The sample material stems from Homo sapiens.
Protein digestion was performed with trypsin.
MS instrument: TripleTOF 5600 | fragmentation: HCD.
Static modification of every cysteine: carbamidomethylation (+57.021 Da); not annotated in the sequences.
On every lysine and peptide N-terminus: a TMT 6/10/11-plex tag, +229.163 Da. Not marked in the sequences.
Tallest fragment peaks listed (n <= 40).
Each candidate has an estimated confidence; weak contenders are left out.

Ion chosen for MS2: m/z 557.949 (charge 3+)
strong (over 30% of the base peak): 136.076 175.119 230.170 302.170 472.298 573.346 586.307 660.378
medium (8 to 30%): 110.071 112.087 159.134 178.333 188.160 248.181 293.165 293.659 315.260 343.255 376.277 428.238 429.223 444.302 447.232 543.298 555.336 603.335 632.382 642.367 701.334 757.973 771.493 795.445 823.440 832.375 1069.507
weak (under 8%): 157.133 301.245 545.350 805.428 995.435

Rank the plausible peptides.
IETSYMDGTNRR
Confidence: 0.99

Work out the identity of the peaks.
  112.087 R-NH3 immonium
  136.076 Y immonium
  175.119 y1
  230.170 tag ion
  293.165 y5-H2O²⁺
  293.659 y5-NH3²⁺
  302.170 y5²⁺
  315.260 a1
  343.255 b1
  428.238 y3-NH3
  429.223 internal-GTNR
  444.302 a2
  472.298 b2
  545.350 a3
  555.336 b3-H2O
  573.346 b3
  586.307 y5-NH3
  603.335 y5
  632.382 a4
  642.367 b4-H2O
  660.378 b4
  701.334 y6-NH3
  795.445 a5
  805.428 b5-H2O
  823.440 b5
  832.375 y7-NH3
  995.435 y8-NH3
  1069.507 b7

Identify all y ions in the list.
y1 and y5.

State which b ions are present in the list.
b1, b2, b3, b4, b5 and b7.

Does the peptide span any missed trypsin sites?
Missed sites: 1, after R11.